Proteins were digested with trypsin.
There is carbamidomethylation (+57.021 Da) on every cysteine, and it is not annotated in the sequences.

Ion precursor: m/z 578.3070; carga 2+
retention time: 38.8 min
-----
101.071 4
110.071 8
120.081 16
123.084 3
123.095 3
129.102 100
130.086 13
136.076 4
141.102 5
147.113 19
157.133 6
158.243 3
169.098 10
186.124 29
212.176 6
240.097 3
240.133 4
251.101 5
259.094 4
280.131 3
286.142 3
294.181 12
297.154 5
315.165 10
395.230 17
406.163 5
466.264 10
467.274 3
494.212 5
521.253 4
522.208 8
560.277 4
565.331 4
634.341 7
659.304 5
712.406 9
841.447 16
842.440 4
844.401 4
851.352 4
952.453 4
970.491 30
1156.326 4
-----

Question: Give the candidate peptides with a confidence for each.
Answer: GKEEFVATFK
Confidence: 99%
Close rivals: none

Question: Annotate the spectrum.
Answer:
y1: 147.113
y2: 294.181
y3: 395.230
y4: 466.264
y5: 565.331
y6: 712.406
y7: 841.447
y8: 970.491
b2: 186.124
b3: 315.165
y1-18: 129.102
y1-17: 130.086
b2-17: 169.098
b3-18: 297.154
int EE: 259.094
int EEF: 406.163
immonium F: 120.081

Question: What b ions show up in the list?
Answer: b2 and b3.

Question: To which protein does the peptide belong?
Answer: Neurexin-2 (Nrxn2, E9Q7X7, Mus musculus), residues 284 to 293; number of other genes with the same peptide: 3.

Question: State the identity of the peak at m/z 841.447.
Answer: m/z 841.447 is y7: the last 7 residues (EFVATFK), charge 1+.